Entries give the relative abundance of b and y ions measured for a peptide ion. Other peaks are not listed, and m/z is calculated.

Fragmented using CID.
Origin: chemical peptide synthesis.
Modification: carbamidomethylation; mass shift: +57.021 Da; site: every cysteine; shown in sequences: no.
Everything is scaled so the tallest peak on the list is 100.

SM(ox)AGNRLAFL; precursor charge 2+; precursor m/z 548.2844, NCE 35
235.075 7 b2+
279.170 38 y2+
306.112 4 b3+
350.207 4 y3+
373.684 1 b7++
395.732 1 y7++
409.203 8 b8++
463.292 4 y4+
477.176 2 b5+
482.737 100 b9++
504.768 6 y9++
619.393 1 y5+
633.277 6 b6+
733.436 1 y6+
746.361 15 b7+
790.457 7 y7+
817.398 60 b8+
861.494 20 y8+
964.467 5 b9+

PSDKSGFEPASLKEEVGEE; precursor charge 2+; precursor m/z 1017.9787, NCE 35
300.119 2 b3+
428.214 22 b4+
433.193 7 y4+
508.738 9 b10++
510.248 33 y9++
515.246 4 b5+
545.767 16 y10++
552.254 36 b11++
562.235 2 y5+
572.267 7 b6+
594.293 4 y11++
608.796 16 b12++
672.843 7 b13++
691.278 7 y6+
719.336 22 b7+
732.349 4 y13++
737.365 16 b14++
760.859 4 y14++
801.886 18 b15++
819.373 33 y7+
848.378 87 b8+
851.420 56 b16++
868.423 27 y16++
879.931 16 b17++
925.936 11 y17++
932.457 11 y8+
944.452 71 b18++
945.431 4 b9+
969.452 13 y18++
1090.526 4 y10+
1103.500 11 b11+
1187.579 100 y11+
1216.584 22 b12+
1316.622 13 y12+
1344.679 13 b13+
1463.690 4 y13+
1473.722 9 b14+
1520.712 13 y14+
1602.765 11 b15+
1607.744 13 y15+

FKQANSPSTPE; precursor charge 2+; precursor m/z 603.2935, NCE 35
245.113 60 y2+
276.171 7 b2+
346.161 5 y3+
404.229 3 b3+
433.193 1 y4+
475.266 8 b4+
481.241 5 b9++
529.759 6 y10++
530.246 39 y5+
589.309 17 b5+
617.278 20 y6+
676.341 27 b6+
731.321 8 y7+
773.394 11 b7+
802.358 4 y8+
860.426 6 b8+
930.416 18 y9+
961.474 100 b9+
1058.511 3 y10+

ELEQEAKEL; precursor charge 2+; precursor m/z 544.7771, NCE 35
230.642 2 y4++
243.134 67 b2+
261.145 23 y2+
295.163 2 y5++
359.193 10 y6++
372.177 12 b3+
389.239 100 y3+
414.709 19 b7++
423.714 12 y7++
460.277 68 y4+
479.230 57 b8++
480.256 42 y8++
500.235 11 b4+
589.319 46 y5+
629.278 15 b5+
700.315 41 b6+
717.378 30 y6+
828.410 35 b7+
846.420 35 y7+
957.452 39 b8+
959.504 7 y8+

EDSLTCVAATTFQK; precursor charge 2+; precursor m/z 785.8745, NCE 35
275.171 6 y2+
332.109 9 b3+
383.708 2 y7++
422.240 23 y3+
433.243 2 y8++
445.193 9 b4+
513.258 6 y9++
523.287 57 y4+
546.241 13 b5+
563.782 9 y10++
620.324 9 y11++
624.335 81 y5+
663.840 28 y12++
695.372 89 y6+
706.271 9 b6+
721.353 21 y13++
766.409 100 y7+
805.340 15 b7+
865.478 32 y8+
876.377 19 b8+
947.414 30 b9+
1025.508 64 y9+
1048.462 23 b10+
1126.556 60 y10+
1149.509 6 b11+
1239.640 4 y11+
1296.578 6 b12+
1326.672 13 y12+
1424.636 15 b13+
1441.699 2 y13+

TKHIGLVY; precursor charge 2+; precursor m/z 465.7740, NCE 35
182.081 33 y1+
230.150 8 b2+
269.161 1 b5++
281.150 22 y2+
325.703 4 b6++
351.203 1 y6++
367.209 6 b3+
375.237 100 b7++
415.250 3 y7++
451.255 8 y4+
480.293 26 b4+
537.314 3 b5+
564.339 4 y5+
650.398 24 b6+
701.398 16 y6+
749.467 56 b7+